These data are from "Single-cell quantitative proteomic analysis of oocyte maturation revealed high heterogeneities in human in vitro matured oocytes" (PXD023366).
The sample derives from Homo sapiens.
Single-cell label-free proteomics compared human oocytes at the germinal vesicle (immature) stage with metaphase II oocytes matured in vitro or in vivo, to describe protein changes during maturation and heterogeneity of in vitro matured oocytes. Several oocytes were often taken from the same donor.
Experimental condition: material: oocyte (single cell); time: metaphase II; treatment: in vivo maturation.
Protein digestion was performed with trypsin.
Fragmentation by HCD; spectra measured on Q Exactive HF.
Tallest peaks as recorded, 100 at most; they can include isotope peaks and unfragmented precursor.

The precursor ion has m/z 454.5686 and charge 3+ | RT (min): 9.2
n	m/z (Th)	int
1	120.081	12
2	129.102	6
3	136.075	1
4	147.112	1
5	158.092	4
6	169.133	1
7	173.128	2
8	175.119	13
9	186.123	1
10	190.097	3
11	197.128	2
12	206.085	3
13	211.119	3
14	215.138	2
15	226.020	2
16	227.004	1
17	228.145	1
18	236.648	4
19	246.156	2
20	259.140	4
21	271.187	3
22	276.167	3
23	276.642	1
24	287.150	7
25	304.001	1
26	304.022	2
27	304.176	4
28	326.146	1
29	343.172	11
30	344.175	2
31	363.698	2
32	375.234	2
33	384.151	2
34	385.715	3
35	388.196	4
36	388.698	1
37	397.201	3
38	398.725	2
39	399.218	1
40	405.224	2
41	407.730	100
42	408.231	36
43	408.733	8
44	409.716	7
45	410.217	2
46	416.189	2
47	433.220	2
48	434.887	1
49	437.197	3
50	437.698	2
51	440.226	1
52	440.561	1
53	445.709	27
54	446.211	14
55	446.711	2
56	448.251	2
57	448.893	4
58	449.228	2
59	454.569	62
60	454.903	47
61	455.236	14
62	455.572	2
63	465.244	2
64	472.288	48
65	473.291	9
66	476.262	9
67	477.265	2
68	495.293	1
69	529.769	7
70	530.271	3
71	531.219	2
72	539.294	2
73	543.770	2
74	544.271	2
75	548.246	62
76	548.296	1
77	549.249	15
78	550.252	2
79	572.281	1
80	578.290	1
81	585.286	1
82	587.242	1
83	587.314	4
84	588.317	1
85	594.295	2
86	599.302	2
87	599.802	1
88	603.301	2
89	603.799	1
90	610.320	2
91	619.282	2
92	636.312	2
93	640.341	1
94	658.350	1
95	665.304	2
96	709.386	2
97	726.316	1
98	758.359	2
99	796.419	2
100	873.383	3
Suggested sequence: FREDARDPVTR, probability 99%
PTMs: none; Elemental formula: C57H92N20O19; Precursor error: -0.6 ppm; Intensity explained: 86%; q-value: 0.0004; Protein: KH domain-containing protein 3 (KHDC3L, Q587J8); Location: 206-216; Observed mass: 1360.684 Da
Identified fragments: 120.081 immonium F, 158.092 y1-NH3, 169.133 PV-CO internal, 175.119 y1, 197.128 PV internal, 228.145 AR internal, 236.648 y4^2, 259.140 y2-NH3, 276.167 y2, 287.150 b2-NH3, 304.176 b2, 343.172 DAR internal, 344.175 DAR internal 13C, 363.698 y6-NH3^2, 375.234 y3, 388.196 b6^2, 388.698 b6^2 13C, 398.725 y7-H2O^2, 399.218 y7-NH3^2, 405.224 a3, 407.730 y7^2, 408.231 y7^2 13C, 408.733 y7^2 13C2, 416.189 b3-NH3, 433.220 b3, 437.197 b7-NH3^2, 437.698 b7-NH3^2 13C, 440.226 ARDP internal, 445.709 b7^2, 446.211 b7^2 13C, 446.711 b7^2 13C2, 448.893 precursor-NH3^3, 449.228 precursor-NH3^3 13C, 454.569 precursor^3, 454.903 precursor^3 13C, 455.236 precursor^3 13C2, 455.572 precursor^3 13C3, 465.244 y8^2, 472.288 y4, 473.291 y4 13C, 529.769 y9^2, 530.271 y9^2 13C, 531.219 b4-NH3, 543.770 b9^2, 544.271 b9^2 13C, 548.246 b4, 549.249 b4 13C, 550.252 b4 13C2, 585.286 b10-H2O^2, 587.314 y5, 588.317 y5 13C, 594.295 b10^2, 599.302 y10-NH3^2, 599.802 y10-NH3^2 13C, 619.282 b5, 758.359 b6-NH3, 873.383 b7-NH3